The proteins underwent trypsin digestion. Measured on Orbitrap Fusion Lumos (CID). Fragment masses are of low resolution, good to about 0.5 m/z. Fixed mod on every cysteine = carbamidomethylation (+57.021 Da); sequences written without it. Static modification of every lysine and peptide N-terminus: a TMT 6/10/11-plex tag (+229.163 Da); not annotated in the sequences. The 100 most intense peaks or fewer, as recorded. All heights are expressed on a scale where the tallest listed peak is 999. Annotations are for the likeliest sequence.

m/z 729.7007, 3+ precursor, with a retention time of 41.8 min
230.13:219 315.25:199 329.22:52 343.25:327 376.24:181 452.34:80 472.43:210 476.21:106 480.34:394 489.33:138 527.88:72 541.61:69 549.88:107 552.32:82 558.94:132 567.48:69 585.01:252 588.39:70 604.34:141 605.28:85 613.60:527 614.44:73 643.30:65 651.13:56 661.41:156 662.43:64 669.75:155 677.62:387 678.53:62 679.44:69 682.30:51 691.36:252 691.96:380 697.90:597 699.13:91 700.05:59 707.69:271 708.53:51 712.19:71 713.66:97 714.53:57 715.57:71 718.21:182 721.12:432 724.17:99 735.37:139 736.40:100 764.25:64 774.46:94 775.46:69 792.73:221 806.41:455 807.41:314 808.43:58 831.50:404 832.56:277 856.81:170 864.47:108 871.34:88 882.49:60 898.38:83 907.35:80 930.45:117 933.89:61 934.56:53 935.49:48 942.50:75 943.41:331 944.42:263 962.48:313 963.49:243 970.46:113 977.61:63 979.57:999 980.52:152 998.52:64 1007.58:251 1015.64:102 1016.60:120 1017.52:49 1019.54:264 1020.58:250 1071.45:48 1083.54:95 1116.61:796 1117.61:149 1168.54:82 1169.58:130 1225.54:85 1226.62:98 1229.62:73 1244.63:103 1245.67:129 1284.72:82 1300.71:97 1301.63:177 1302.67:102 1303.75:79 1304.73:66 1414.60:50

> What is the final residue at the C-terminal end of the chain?
Arginine (R).

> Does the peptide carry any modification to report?
Modifications to report: none.

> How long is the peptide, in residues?
Length: 19 residues.

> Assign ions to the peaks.
476.21 = y4; 604.34 = y5 +Q; 735.37 = y6 +M; 806.41 = y7 +A; 943.41 = y8 +H; 1071.45 = y9 +Q; 1168.54 = y10 +P; 585.01 = y10++; 1225.54 = y11 +G; 613.60 = y11++; 329.22 = b1 +V; 661.41 = b5; 774.46 = b6 +L; 831.50 = b7 +G; 962.48 = b8 +M; 1019.54 = b9 +G; 1116.61 = b10 +P; 558.94 = b10++; 1244.63 = b11 +Q; 691.36 = b12++ +H; 792.73 = b14++ +AM; 942.50 = b17++ +QTA; 643.30 = b5-H2O; 549.88 = b10-H2O++; 1226.62 = b11-H2O; 934.56 = a8; 662.43 = b5 isotope; 832.56 = b7 isotope; 963.49 = b8 isotope; 1117.61 = b10 isotope

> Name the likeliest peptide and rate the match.
  VASSSLGMGPQHAMQTAER (99%)

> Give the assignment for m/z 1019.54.
m/z 1019.54 represents b9, namely the first 9 residues (VASSSLGMG), charge 1+.

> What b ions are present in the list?
b1, b5, b6, b7, b8, b9, b10, b11, b12, b14 and b17.